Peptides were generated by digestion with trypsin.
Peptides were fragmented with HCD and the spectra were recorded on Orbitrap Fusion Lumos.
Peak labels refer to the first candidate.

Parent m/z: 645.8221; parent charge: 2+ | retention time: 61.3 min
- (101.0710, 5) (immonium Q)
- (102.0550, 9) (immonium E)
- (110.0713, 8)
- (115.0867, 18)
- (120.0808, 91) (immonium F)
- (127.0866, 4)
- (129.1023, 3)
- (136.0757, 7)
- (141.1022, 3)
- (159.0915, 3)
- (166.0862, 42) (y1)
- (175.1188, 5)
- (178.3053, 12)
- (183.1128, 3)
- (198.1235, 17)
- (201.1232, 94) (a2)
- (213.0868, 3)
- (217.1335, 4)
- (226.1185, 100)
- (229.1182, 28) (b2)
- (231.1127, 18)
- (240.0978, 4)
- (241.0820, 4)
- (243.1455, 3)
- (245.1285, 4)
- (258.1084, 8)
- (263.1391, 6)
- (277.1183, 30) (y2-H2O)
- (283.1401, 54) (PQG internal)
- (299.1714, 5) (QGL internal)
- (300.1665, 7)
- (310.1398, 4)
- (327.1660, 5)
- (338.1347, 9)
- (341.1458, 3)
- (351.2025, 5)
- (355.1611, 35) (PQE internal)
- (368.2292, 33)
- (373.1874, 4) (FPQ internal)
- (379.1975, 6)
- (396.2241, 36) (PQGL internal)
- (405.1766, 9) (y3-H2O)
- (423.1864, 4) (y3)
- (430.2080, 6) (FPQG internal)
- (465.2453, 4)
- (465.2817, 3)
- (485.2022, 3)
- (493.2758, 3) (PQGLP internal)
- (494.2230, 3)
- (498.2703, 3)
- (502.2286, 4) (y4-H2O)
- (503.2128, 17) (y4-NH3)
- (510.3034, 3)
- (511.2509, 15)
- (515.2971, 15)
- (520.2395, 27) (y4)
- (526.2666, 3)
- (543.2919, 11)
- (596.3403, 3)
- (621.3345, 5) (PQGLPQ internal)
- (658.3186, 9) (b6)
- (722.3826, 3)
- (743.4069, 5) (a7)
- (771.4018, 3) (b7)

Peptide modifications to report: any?
The answer is no.

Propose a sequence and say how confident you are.
DIFPQGLPQEF (confident)